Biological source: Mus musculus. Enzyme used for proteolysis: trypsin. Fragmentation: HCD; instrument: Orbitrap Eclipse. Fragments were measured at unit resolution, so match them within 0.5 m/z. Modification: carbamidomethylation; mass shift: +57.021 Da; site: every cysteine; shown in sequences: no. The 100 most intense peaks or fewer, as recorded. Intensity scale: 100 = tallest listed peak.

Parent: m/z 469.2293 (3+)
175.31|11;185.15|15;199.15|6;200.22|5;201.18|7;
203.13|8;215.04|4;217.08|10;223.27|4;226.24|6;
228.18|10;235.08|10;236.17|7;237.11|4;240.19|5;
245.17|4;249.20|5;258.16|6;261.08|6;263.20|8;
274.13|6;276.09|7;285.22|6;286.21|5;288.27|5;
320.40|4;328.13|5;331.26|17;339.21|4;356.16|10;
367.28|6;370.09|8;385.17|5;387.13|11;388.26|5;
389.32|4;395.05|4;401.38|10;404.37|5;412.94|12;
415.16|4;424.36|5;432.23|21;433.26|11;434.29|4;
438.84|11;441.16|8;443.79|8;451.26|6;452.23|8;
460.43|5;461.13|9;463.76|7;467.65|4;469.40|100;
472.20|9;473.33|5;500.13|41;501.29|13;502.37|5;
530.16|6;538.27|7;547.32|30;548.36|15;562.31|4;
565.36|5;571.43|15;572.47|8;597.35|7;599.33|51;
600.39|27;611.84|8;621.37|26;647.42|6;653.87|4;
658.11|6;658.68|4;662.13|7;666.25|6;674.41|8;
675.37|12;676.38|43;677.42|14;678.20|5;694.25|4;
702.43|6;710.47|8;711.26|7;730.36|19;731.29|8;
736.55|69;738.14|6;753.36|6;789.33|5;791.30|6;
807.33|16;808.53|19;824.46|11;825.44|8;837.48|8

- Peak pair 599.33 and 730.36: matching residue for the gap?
  It works out to 131.03, which fits methionine (M) (residue mass 131.04).

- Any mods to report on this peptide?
  No, there is none to report.

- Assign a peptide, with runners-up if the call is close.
  DRDLVMEDTGVR 0.99

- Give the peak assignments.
  599.33 [b5] | 676.38 [y6] | 500.13 [b4] | 547.32 [y5] | 600.39 [b5 isotope] | 432.23 [y4] | 730.36 [b6] | 331.26 [y3] | 807.33 [y7] | 677.42 [y6 isotope] | 501.29 [b4 isotope] | 387.13 [b3] | 731.29 [b6 isotope] | 538.27 [b9^2+] | 789.33 [y7-H2O] | 404.37 [y7^2+]